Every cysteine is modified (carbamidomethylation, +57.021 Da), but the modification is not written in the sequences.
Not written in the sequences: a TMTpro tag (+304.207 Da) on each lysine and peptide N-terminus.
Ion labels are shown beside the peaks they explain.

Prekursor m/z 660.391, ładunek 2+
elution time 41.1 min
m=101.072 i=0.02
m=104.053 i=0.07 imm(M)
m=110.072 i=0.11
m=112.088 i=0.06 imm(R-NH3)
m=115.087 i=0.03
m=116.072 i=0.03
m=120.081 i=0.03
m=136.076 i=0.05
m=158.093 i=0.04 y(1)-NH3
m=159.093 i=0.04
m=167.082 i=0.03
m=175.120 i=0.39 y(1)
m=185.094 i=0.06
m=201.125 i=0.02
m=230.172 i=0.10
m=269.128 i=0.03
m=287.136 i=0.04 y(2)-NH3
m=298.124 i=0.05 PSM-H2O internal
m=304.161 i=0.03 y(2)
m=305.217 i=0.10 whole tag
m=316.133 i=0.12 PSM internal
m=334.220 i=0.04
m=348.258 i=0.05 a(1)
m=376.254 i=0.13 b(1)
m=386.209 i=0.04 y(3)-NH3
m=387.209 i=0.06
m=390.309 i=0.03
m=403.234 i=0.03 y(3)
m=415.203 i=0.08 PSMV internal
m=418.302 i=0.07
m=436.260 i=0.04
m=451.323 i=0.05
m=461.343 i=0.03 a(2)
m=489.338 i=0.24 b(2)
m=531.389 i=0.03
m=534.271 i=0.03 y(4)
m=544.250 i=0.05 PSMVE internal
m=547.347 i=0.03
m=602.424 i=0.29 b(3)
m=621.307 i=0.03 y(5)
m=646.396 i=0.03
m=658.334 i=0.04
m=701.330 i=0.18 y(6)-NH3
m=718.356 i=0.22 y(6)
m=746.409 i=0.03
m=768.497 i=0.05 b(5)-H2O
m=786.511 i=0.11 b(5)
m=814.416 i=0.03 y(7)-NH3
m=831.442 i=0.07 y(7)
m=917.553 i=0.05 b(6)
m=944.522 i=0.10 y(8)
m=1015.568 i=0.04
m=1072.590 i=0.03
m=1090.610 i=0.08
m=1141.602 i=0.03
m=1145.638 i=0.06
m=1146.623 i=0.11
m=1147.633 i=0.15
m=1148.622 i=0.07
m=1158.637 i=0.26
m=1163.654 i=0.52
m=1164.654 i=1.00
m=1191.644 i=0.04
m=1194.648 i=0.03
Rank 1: ALLPSMVER
P(correct): 99%
Monoisotopic mass: 1318.7603 Da
Bond coverage: 8 of 8
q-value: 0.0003
From protein: Dehydrogenase/reductase SDR family member 7B (Dhrs7b, Q99J47)
Order not shown by the fragments: none

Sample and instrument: Sample origin: Mus musculus. Proteins were subjected to digestion with trypsin. What were the spectra measured on? Orbitrap Fusion Lumos.